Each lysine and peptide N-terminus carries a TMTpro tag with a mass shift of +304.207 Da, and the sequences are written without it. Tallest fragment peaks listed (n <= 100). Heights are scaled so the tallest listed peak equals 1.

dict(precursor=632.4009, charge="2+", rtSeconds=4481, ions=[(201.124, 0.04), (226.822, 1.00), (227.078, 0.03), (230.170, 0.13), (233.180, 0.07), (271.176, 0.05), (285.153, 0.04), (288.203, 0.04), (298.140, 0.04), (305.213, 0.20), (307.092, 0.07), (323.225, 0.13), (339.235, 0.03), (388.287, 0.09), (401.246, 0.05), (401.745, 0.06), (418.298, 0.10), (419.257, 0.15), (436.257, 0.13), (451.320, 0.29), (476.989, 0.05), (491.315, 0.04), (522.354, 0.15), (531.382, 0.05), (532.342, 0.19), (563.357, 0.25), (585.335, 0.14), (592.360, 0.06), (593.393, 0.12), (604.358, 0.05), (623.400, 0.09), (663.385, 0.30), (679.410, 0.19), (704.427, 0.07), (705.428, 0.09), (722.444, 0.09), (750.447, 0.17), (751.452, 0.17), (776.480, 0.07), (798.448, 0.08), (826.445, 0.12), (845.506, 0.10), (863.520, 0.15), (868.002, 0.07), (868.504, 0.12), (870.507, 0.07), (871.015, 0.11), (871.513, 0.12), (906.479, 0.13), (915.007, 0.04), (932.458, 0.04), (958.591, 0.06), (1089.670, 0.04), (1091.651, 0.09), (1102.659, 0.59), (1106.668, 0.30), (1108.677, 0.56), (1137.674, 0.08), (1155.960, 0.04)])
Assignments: 271.176 y2-NH3, 288.203 y2, 305.213 whole tag, 491.315 b2, 592.360 b3, 623.400 parent-H2O 2+, 776.480 b5, 845.506 b6-H2O, 863.520 b6, 958.591 b7-H2O, 1089.670 b8
Likeliest peptide: SVTALSILR, high, 90%
Mods: only the fixed ones | Chemical formula: C50[13C]7H103N13[15N]2O16 | Precursor error: -0.8 ppm | Residues whose order the peaks leave open: S1-V2, A4-L5

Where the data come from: Proteolytic enzyme: trypsin. Data acquired on Orbitrap Fusion Lumos.